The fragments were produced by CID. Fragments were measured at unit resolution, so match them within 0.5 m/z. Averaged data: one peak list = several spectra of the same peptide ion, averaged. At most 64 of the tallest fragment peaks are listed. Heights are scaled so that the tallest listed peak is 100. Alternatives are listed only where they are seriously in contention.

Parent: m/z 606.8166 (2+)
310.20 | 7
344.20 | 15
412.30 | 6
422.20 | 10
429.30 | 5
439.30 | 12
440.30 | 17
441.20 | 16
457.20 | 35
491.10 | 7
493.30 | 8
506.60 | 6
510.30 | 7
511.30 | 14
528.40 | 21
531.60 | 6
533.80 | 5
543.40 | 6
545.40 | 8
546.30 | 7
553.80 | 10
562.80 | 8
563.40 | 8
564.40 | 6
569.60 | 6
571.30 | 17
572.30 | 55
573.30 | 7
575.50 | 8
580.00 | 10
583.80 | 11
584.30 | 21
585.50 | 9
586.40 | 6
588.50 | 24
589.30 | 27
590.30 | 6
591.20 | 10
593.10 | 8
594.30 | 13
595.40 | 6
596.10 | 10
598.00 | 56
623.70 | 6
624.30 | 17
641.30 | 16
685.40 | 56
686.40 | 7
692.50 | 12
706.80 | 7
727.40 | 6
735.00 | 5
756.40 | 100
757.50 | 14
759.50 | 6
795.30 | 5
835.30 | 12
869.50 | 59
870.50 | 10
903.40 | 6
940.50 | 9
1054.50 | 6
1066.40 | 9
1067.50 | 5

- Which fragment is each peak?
  y2 (310.20), b4 (344.20), a5 (429.30), b5-H2O or y3-H2O (439.30), b5-NH3 or y3-NH3 (440.30), y3 or b5 (457.20), b6-H2O (510.30), b6-NH3 (511.30), y10²⁺ (571.30), y4 (572.30), y4 iso1 (573.30), parent-H2O²⁺ (598.00), b7-NH3 (624.30), b7 (641.30), y5 (685.40), y5 iso1 (686.40), y6 (756.40), y6 iso1 (757.50), y7 (869.50), y7 iso1 (870.50), b9 (903.40), y8 (940.50), y9 (1054.50), b10 (1066.40), b10 iso1 (1067.50)

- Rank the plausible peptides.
  1) ASNALAIDFYK 99%

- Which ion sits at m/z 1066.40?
  m/z 1066.40 is assigned as b10, that is, the first 10 residues (ASNALAIDFY), charge 1+.

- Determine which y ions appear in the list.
  y2, y4, y5, y6, y7, y8, y9 and y10.

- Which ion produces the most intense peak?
  At m/z 756.40: y6, corresponding to the last 6 residues (AIDFYK), charge 1+.

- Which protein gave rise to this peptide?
  N-terminal acetyltransferase B complex catalytic subunit naa20 (naa20, O74457), residues 114 to 124.